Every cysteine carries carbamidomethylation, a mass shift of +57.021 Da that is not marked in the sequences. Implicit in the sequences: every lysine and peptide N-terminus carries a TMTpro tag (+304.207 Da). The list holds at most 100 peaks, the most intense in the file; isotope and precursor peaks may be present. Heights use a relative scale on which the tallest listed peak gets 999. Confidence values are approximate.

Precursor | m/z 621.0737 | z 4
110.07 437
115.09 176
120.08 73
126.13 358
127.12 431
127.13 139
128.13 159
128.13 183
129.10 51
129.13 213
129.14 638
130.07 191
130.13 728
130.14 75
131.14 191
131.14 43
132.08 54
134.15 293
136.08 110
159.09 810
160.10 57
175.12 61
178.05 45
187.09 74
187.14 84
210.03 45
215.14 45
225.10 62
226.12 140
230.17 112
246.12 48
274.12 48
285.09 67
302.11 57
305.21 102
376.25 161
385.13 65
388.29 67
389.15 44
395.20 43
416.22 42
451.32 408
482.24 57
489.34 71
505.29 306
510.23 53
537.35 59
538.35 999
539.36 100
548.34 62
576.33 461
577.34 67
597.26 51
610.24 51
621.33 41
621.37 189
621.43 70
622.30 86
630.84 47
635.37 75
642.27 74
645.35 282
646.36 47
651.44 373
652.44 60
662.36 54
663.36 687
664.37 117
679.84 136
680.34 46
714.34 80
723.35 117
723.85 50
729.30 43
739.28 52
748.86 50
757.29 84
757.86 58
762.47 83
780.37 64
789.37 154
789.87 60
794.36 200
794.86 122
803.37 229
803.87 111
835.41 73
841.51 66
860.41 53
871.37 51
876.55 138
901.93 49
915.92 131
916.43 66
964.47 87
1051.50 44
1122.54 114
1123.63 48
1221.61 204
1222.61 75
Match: AEASWDSAVHSCPQLSK (99%)
Molecular formula: C95[13C]14H171N25[15N]4O34S | Monoisotopic mass: 2480.2615 Da | Mass error: +1.7 ppm | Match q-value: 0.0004 | Taxon: Mus musculus | Measured neutral mass: 2480.266 Da | Order not fixed by the main ion series: W5-D6, P13-Q14
Annotation:
mz,ion
110.07,imm(H)
126.13,reporter ion
127.12,reporter ion
127.13,reporter ion
128.13,reporter ion
128.13,reporter ion
129.13,reporter ion
129.14,reporter ion
130.13,reporter ion
130.14,reporter ion
131.14,reporter ion
131.14,reporter ion
134.15,reporter ion
159.09,imm(W)
160.10,imm(W)+i
225.10,internal-HS
226.12,internal-PQ
246.12,internal-SW-CO
274.12,internal-SW
302.11,internal-WD
305.21,tag ion
376.25,b1
385.13,internal-HSC
389.15,internal-SWD
395.20,internal-SAVH
451.32,y1
505.29,b2
538.35,y2
539.36,y2+i
548.34,a3
576.33,b3
577.34,b3+i
630.84,y8²⁺
635.37,a4
645.35,b4-H2O
646.36,b4-H2O+i
651.44,y3
652.44,y3+i
663.36,b4
664.37,b4+i
679.84,b10²⁺
680.34,b10²⁺+i
714.34,b11-H2O²⁺
723.35,b11²⁺
723.85,b11²⁺+i
762.47,y4-NH3
794.36,b12-H2O²⁺
794.86,b12-H2O²⁺+i
803.37,b12²⁺
803.87,b12²⁺+i
876.55,y5
915.92,b14²⁺
916.43,b14²⁺+i
964.47,b6
1051.50,b7
1122.54,b8
1221.61,b9
1222.61,b9+i

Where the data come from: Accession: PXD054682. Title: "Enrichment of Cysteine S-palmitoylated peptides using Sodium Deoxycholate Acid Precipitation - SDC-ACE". Species in the dataset: Acyrthosiphon pisum and Mus musculus. Protease: trypsin. The spectra were recorded with HCD fragmentation.